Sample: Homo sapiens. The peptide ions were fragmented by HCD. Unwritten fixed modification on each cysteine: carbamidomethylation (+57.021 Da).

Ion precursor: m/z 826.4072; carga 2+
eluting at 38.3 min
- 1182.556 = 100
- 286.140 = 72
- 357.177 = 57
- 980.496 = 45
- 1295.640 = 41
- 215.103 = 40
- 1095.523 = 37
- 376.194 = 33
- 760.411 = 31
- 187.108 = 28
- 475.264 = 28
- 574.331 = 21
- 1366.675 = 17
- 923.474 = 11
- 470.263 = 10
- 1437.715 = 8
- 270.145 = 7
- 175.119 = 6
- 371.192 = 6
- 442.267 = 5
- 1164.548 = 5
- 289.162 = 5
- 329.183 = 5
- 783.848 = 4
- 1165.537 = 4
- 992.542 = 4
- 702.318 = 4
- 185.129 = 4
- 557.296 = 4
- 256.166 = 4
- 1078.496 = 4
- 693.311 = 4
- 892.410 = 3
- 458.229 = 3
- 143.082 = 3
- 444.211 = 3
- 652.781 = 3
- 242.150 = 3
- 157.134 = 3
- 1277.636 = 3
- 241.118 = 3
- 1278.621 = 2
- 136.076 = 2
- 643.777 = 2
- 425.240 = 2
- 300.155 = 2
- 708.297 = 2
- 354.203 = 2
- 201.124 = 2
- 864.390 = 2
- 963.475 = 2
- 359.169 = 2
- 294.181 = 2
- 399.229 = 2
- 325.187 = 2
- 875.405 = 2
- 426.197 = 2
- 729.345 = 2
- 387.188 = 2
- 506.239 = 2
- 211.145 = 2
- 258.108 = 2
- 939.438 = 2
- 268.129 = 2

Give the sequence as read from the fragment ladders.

For precursor m/z 826.4072 and charge 2+: neutral mass 1650.800 Da.

Here is the y series, read from the C-terminus and starting from water plus a proton (19.018):
y1 175.119: +156.101 = R
y2 289.162: +114.043 = N
y3 376.194: +87.032 = S
y4 475.264: +99.070 = V
y5 574.331: +99.067 = V
y6 760.411: +186.080 = W
y7 923.474: +163.063 = Y
y8 980.496: +57.022 = G
y9 1095.523: +115.027 = D
y10 1182.556: +87.033 = S
y11 1295.640: +113.084 = L/I
y12 1366.675: +71.035 = A
y13 1437.715: +71.040 = A
Beyond the last y ion, up to the whole peptide (MH+): 214.09 = a gap consistent with D + V

In the b series, reading runs from the N-terminus and begins at a proton (1.007):
b2 215.103: +214.096 = a gap consistent with D + V
b3 286.140: +71.037 = A
b4 357.177: +71.037 = A
b5 470.263: +113.086 = L/I
b6 557.296: +87.033 = S
b8 729.345: +172.049 = a gap consistent with D + G
b9 892.410: +163.065 = Y

So far the sequence reads <gap 214.096>AALSDGYWVVSNR, with masses in place of the unread parts. L = Leu or Ile.

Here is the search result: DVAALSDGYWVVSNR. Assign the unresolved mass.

The gap of 214.096 is DV, calculated 214.095.
Total: 1650.800 Da calculated, 1650.800 Da from the precursor.

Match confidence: 0.99
Fragment ions:
* 175.119 = y1
* 289.162 = y2
* 376.194 = y3
* 475.264 = y4
* 574.331 = y5
* 760.411 = y6
* 923.474 = y7
* 980.496 = y8
* 1095.523 = y9
* 1182.556 = y10
* 1295.640 = y11
* 1366.675 = y12
* 1437.715 = y13
* 215.103 = b2
* 286.140 = b3
* 357.177 = b4
* 470.263 = b5
* 557.296 = b6
* 729.345 = b8
* 892.410 = b9
* 359.169 = y3-NH3
* 963.475 = y8-NH3
* 1164.548 = y10-H2O
* 1165.537 = y10-NH3
* 1277.636 = y11-H2O
* 1278.621 = y11-NH3
* 268.129 = b3-H2O
* 187.108 = a2
* 329.183 = a4
* 442.267 = a5
* 143.082 = AA internal
* 157.134 = AL-CO internal
* 185.129 = AL internal
* 201.124 = LS internal
* 242.150 = VAA internal
* 256.166 = AAL internal
* 387.188 = ALSD internal
* 506.239 = GYWV internal
* 136.076 = immonium Y